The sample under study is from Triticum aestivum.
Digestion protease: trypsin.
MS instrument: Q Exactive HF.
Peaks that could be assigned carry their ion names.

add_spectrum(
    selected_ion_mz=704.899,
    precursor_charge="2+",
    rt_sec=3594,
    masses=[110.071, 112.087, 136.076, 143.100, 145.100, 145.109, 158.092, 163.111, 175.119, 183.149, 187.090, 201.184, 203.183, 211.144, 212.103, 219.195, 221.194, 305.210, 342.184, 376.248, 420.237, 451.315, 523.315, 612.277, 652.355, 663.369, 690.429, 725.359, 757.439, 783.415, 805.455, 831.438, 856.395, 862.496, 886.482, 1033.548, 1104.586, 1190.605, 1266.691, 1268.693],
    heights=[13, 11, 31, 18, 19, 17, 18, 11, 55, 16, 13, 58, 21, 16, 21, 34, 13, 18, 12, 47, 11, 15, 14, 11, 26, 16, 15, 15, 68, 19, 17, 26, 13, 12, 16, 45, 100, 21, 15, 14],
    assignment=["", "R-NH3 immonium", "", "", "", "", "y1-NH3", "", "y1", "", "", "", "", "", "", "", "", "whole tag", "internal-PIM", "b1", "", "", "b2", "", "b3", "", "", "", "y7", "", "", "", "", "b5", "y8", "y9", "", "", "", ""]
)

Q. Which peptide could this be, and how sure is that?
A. (+304.21)-AFEPIMLAGR
Confidence: secure